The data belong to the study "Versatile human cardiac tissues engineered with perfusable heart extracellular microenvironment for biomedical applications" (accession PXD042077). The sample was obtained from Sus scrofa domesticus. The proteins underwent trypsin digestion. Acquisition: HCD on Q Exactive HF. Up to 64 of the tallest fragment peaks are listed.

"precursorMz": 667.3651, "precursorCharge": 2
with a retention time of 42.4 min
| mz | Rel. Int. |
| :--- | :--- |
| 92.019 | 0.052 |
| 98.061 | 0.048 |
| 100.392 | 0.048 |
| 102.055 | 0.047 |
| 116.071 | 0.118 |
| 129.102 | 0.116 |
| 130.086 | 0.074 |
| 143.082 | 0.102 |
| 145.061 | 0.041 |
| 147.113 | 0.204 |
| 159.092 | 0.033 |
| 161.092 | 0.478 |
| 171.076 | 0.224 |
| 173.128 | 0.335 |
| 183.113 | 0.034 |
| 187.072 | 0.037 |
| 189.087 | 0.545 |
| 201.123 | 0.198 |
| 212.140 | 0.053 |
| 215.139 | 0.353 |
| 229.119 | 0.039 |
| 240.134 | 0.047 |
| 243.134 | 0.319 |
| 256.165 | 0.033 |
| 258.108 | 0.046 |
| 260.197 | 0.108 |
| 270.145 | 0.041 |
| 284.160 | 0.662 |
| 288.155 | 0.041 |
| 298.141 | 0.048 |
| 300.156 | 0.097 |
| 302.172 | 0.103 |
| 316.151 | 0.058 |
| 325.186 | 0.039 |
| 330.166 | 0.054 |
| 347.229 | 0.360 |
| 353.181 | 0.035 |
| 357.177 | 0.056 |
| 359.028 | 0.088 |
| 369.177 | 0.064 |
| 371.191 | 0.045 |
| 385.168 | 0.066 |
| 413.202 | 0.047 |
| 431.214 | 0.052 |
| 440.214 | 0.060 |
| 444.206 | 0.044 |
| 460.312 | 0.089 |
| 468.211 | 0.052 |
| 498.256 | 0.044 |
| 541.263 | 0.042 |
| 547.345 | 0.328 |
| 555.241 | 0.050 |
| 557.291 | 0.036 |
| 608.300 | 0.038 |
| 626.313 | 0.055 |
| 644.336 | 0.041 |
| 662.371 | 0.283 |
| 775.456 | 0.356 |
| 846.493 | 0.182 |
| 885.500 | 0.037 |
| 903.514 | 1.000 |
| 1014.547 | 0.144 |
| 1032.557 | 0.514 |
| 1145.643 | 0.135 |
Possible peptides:
1) TSLEGALDSLSLK | 99%
Elemental formula: C57H100N14O22 | Monoisotopic mass: 1332.7137 Da | Precursor mass error: +1.5 ppm | Explained intensity: 86% | Bond coverage: 11 of 12 | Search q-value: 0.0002 | Residues the ladder does not order: T1-S2
Peak labels: 147.113 (y_1), 260.197 (y_2), 347.229 (y_3), 460.312 (y_4), 547.345 (y_5), 662.371 (y_6), 775.456 (y_7), 846.493 (y_8), 903.514 (y_9), 1032.557 (y_10), 1145.643 (y_11), 189.087 (b_2), 302.172 (b_3), 431.214 (b_4), 129.102 (y_1-H2O), 130.086 (y_1-NH3), 885.500 (y_9-H2O), 1014.547 (y_10-H2O), 171.076 (b_2-H2O), 284.160 (b_3-H2O), 413.202 (b_4-H2O), 541.263 (b_6-H2O), 161.092 (a_2), 173.128 (int. SL-CO), 183.113 (int. SL-H2O), 187.072 (int. EG), 201.123 (int. SL), 215.139 (int. LE-CO), 229.119 (int. LD), 243.134 (int. LE), 258.108 (int. EGA), 270.145 (int. SLS-H2O), 288.155 (int. SLS), 298.141 (int. LDS-H2O), 300.156 (int. LEG), 316.151 (int. LDS), 330.166 (int. SLE), 357.177 (int. GALD), 371.191 (int. LEGA), 102.055 (imm. E)